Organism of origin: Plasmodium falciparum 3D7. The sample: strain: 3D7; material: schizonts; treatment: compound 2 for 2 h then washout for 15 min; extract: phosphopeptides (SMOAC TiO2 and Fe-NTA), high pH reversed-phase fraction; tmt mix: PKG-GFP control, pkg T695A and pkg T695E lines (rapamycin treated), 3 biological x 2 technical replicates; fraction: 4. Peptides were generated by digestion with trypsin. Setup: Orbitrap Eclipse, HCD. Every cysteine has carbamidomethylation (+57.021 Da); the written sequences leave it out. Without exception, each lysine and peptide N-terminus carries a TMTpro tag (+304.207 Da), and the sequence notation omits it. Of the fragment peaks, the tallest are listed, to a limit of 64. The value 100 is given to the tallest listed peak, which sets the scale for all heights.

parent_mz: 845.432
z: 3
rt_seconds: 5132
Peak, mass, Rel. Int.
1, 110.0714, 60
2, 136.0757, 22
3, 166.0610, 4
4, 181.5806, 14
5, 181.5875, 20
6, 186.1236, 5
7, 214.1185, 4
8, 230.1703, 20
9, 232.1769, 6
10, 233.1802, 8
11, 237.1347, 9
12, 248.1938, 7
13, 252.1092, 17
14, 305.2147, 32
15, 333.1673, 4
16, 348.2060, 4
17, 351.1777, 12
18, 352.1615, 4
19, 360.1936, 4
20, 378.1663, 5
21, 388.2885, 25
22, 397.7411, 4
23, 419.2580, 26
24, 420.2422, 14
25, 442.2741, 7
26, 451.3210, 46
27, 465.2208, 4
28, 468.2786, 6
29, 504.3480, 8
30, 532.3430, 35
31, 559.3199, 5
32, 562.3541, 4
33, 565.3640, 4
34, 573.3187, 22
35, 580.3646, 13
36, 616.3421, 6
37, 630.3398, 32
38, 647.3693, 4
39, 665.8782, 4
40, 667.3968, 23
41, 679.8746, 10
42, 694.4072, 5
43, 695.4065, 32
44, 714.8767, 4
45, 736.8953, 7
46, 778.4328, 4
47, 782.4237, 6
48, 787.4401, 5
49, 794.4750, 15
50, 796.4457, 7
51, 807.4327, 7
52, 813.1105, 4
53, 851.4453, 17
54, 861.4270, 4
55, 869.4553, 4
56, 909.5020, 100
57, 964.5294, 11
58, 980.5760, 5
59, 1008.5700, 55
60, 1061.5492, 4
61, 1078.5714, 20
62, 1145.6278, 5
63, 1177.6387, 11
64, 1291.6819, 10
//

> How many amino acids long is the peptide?
Number of residues: 16.

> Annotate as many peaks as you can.
451.3210,y_1
580.3646,y_2
667.3968,y_3
782.4237,y_4
419.2580,b_1
532.3430,b_2
695.4065,b_3
794.4750,b_4
909.5020,b_5
1008.5700,b_6
1145.6278,b_7
573.3187,b_7++
630.3398,b_8++
679.8746,b_9++
736.8953,b_10++
562.3541,y_2-H2O
851.4453,y_5-H3PO4
964.5294,y_6-H3PO4
1078.5714,y_7-H3PO4
1177.6387,y_8-H3PO4
1291.6819,y_9-H3PO4
714.8767,y_10-H3PO4++
504.3480,a_2
980.5760,a_6
186.1236,internal NV-CO
214.1185,internal NV
237.1347,internal VH
252.1092,internal HN
351.1777,internal VHN
352.1615,internal DVH
378.1663,internal YVD
465.2208,internal HNVN
110.0714,H immonium
136.0757,Y immonium
305.2147,intact tag

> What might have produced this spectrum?
NIYVDVHNVNIS(+79.97)DSEK 0.99

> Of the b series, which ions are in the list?
b1, b2, b3, b4, b5, b6, b7, b8, b9 and b10.

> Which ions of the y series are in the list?
y1, y2, y3 and y4.

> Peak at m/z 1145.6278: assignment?
m/z 1145.6278 is due to b_7, that is, the first 7 residues (NIYVDVH), charge 1+.